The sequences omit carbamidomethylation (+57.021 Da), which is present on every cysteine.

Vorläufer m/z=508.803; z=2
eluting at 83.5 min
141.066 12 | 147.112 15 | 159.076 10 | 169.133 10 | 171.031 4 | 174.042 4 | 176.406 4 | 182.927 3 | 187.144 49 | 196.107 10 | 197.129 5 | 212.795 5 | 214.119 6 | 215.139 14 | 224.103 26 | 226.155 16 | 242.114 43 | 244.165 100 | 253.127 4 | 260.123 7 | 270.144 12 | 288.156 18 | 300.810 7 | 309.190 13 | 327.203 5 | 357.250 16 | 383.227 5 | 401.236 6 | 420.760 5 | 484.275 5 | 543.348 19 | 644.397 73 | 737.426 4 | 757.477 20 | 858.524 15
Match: GTTITSVLPK
Probability: 99%
Competing matches: -
Molecular formula: C45H81N11O15; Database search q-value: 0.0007; Organism: Rattus norvegicus
Ions assigned:
ion	m/z
y1	147.112
y2	244.165
y3	357.250
y5	543.348
y6	644.397
y7	757.477
y8	858.524
b2	159.076
b3	260.123
y2-H2O	226.155
y8-H2O++	420.760
b2-H2O	141.066
b3-H2O	242.114
int(TI-CO)	187.144
int(TI-H2O)	197.129
int(TI)	215.139
int(TSV-H2O)	270.144
int(TSV)	288.156
int(ITSV)	401.236

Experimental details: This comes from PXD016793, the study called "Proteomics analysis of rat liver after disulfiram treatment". The material is from Rattus norvegicus. Sample details: strain: Sprague-Dawley; material: liver; treatment: none (standard diet alone); dose: 0 mg/kg body weight; medium: standard diet; time: 12 weeks. Peptides were generated by digestion with trypsin. Data were collected with HCD fragmentation on Q Exactive.